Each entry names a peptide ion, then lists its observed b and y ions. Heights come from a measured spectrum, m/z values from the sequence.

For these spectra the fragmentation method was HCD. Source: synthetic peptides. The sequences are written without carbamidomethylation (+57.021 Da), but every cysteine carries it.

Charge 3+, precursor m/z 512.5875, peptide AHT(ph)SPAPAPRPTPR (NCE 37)
175.119 : 90 = y1
209.103 : 999 = b2
272.172 : 40 = y2
362.217 : 50 = y6 2+
390.117 : 30 = b3
397.735 : 20 = y7 2+
446.262 : 180 = y8 2+
470.272 : 100 = y4
477.149 : 20 = b4
481.780 : 50 = y9 2+
530.307 : 699 = y10 2+
573.823 : 939 = y11 2+
645.239 : 20 = b6
891.516 : 60 = y8

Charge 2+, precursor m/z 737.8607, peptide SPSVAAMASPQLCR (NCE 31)
175.119 : 60 = y1
185.092 : 250 = b2
272.124 : 240 = b3
371.193 : 90 = b4
442.230 : 170 = b5
448.234 : 40 = y3
513.267 : 200 = b6
576.292 : 20 = y4
644.307 : 50 = b7
673.345 : 500 = y5
694.345 : 30 = y13 2+
715.344 : 40 = b8
760.377 : 579 = y6
831.414 : 809 = y7
962.455 : 759 = y8
1033.492 : 899 = y9
1104.529 : 999 = y10
1203.597 : 130 = y11
1290.629 : 160 = y12

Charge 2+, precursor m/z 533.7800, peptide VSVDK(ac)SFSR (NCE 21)
175.119 : 50 = y1
187.108 : 519 = b2
262.151 : 130 = y2
286.176 : 50 = b3
391.196 : 80 = y6 2+
401.203 : 130 = b4
409.219 : 120 = y3
440.730 : 999 = y7 2+
484.246 : 460 = y8 2+
496.251 : 430 = y4
571.309 : 120 = b5
666.357 : 280 = y5
781.384 : 949 = y6
880.452 : 789 = y7
967.484 : 529 = y8

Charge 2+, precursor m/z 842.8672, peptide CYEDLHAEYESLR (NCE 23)
175.119 : 120 = y1
375.235 : 180 = y3
453.144 : 80 = b3
502.743 : 60 = y8 2+
559.285 : 70 = y9 2+
568.171 : 460 = b4
616.799 : 70 = y10 2+
667.341 : 280 = y5
681.320 : 200 = y11 2+
796.384 : 420 = y6
818.314 : 480 = b6
867.421 : 909 = y7
889.351 : 160 = b7
1004.480 : 999 = y8
1018.393 : 170 = b8
1117.564 : 230 = y9
1181.457 : 100 = b9
1232.591 : 300 = y10
1310.499 : 90 = b10
1361.633 : 70 = y11

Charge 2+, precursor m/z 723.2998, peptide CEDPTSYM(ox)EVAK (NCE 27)
147.113 : 70 = y1
218.150 : 150 = y2
290.081 : 659 = b2
317.218 : 40 = y3
405.107 : 969 = b3
446.261 : 30 = y4
502.160 : 10 = b4
521.250 : 260 = y9 2+
578.763 : 110 = y10 2+
593.296 : 90 = y5
603.208 : 30 = b5
690.240 : 30 = b6
756.360 : 140 = y6
843.392 : 220 = y7
853.303 : 20 = b7
944.439 : 150 = y8
1000.339 : 10 = b8
1041.492 : 999 = y9
1129.381 : 20 = b9
1156.519 : 559 = y10
1228.450 : 20 = b10
1285.562 : 30 = y11

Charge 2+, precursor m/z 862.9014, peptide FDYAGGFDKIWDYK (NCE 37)
147.113 : 519 = y1
263.103 : 999 = b2
310.176 : 979 = y2
425.203 : 270 = y3
426.166 : 250 = b3
497.203 : 50 = b4
611.282 : 500 = y4
614.803 : 60 = y10 2+
650.322 : 50 = y11 2+
724.366 : 210 = y5
731.854 : 30 = y12 2+
758.314 : 20 = b7
852.461 : 210 = y6
873.341 : 30 = b8
967.488 : 110 = y7
1001.436 : 30 = b9
1114.557 : 100 = y8
1171.578 : 50 = y9
1228.600 : 200 = y10
1299.637 : 110 = y11
1415.627 : 20 = b12